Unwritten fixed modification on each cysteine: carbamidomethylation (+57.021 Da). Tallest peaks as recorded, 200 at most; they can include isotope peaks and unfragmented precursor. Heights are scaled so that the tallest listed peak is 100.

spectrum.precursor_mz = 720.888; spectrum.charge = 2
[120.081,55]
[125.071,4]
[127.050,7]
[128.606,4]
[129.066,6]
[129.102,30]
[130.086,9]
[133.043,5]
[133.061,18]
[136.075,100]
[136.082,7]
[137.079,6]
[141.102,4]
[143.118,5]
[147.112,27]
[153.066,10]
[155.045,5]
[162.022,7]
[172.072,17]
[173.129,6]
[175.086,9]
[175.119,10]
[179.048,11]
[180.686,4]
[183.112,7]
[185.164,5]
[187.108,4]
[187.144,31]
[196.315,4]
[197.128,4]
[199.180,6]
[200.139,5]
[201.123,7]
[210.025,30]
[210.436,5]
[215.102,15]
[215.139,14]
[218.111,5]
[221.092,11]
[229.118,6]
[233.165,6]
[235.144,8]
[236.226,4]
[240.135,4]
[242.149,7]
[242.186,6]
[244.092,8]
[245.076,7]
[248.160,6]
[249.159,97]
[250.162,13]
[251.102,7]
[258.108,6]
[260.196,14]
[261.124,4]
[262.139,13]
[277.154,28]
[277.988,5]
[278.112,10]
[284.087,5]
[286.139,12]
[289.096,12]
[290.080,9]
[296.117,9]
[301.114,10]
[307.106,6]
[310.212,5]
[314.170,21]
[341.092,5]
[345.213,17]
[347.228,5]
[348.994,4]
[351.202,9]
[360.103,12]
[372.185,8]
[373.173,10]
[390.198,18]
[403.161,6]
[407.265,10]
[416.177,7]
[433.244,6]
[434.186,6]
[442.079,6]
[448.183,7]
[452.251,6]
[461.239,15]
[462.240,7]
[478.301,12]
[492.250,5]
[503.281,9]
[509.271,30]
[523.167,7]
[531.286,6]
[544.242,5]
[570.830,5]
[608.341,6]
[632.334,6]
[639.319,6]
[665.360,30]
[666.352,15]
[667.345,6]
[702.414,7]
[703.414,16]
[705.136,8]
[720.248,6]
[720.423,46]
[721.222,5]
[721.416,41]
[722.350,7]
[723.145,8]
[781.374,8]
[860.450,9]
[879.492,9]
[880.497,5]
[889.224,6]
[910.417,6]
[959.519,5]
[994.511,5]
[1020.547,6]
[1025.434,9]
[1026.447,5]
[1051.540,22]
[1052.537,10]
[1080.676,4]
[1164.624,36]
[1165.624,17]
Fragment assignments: 136.075 -> immonium Y, 249.159 -> a(2), 120.081 -> immonium F, 1164.624 -> y(12), 129.102 -> y(1)-18, 665.360 -> y(7), 509.271 -> y(5), 277.154 -> b(2), 147.112 -> y(1), 1051.540 -> y(11), 1165.624 -> y(12) isotope, 250.162 -> a(2) isotope, 286.139 -> internal LGD, 1052.537 -> y(11) isotope, 879.492 -> y(9), 351.202 -> y(3), 130.086 -> y(1)-17, 137.079 -> immonium Y isotope, 608.341 -> y(6), 452.251 -> y(4), 880.497 -> y(9) isotope, 994.511 -> y(10), 187.108 -> y(2)-17
Call: YILGDTLGVGTFGK
Posterior probability: 99%
Next best: none
Modified residues: none; Explained intensity: 38%; Protein match: 5'-AMP-activated protein kinase catalytic subunit alpha-1 (PRKAA1, Q13131); Protein's organism: Homo sapiens; Peptide ends: one end was not made by the enzyme

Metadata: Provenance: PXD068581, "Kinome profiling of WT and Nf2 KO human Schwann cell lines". Origin (species): Homo sapiens. Kinome profiling of an immortalized human Schwann cell line (02.3 2lambda) comparing a control line with three NF2 knockout clones generated by CRISPR-Cas9, to find kinases altered by NF2 loss in schwannoma models. Kinases were enriched by multiplexed inhibitor beads and measured by LC-MS/MS. Sample conditions: strain: hTERT ipn02.3 2lambda Schwann cell line; material: cultured Schwann cells; genotype: NF2 knockout; clone: NF2 knockout clone 3; medium: DMEM with 10% fetal bovine serum; extract: multiplexed kinase inhibitor bead (MIB) enrichment. Protease: trypsin. Run on Q Exactive HF, fragmented with HCD.